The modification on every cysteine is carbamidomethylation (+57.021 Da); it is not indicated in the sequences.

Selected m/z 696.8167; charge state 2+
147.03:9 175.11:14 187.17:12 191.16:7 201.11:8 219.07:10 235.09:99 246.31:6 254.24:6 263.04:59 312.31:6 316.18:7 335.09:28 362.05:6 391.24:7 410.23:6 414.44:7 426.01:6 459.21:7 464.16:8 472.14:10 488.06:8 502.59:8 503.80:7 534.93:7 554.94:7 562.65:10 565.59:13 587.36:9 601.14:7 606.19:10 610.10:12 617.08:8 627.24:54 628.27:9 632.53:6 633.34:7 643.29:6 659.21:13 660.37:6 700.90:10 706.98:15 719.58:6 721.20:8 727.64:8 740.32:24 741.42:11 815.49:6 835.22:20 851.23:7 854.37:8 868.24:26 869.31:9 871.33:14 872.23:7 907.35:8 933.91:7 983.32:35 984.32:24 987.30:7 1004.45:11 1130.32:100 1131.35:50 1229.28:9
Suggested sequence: YVFDQIYECR
Confidence in the match: secure
Not ruled out: none
Chemical formula: C63H89N15O19S; Precursor mass error: +0.6 ppm; Cleavages seen: 8 of 9; Protein match: Uncharacterized protein (HMPREF0389_01034, D6GQQ9); Taxon: Filifactor alocis; Order not shown by the fragments: Y1-V2
Fragment ions:
175.11  y1+
235.09  a2+
263.04  b2+
335.09  y2+
410.23  b3+
464.16  y3+
565.59  y8++
606.19  y9-H2O++
610.10  y4-NH3+
627.24  y4+
628.27  y4+ isotope
740.32  y5+
741.42  y5+ isotope
851.23  y6-NH3+
868.24  y6+
869.31  y6+ isotope
983.32  y7+
984.32  y7+ isotope
1130.32  y8+
1131.35  y8+ isotope

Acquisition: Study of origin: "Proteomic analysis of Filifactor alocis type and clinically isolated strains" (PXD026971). The analysed material came from Filifactor alocis. Plate-grown cells (FAA, anaerobic, 3 days) suspended in PBS, digested with PreOmics iST kit; nano-LC C18 (EASY-Spray) 110 min gradient, Orbitrap Fusion DDA, HCD ion trap MS/MS; pooled reference sample for Progenesis label-free quantification. Sample conditions: material: cells; medium: fastidious anaerobe agar; time: 3 days; extract: tryptic digest (PreOmics iST). The protease used was trypsin. Data were collected with HCD fragmentation on Orbitrap Fusion. Fragments were measured at unit resolution, so match them within 0.5 m/z.